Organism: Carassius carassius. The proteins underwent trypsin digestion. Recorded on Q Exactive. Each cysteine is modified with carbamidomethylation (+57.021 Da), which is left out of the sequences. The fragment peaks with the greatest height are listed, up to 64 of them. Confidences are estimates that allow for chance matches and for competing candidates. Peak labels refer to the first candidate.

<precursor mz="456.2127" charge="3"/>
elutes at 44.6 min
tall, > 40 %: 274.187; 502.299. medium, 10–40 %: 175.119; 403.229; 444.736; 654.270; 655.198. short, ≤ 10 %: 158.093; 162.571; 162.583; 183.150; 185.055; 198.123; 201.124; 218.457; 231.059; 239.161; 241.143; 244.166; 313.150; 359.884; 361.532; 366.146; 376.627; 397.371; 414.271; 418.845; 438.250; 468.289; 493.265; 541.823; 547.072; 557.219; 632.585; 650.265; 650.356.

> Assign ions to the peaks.
175.119: y1 +R | 274.187: y2 +V | 403.229: y3 +E | 502.299: y4 +V | 231.059: b2 +DD | 655.198: b5 +S(+79.97)KE | 376.627: b6^2 +P | 158.093: y1-NH3 | 557.219: b5-H3PO4 | 654.270: b6-H3PO4

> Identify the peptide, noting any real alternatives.
DDS(+79.97)KEPIVEVR
Confidence in the match: 0.99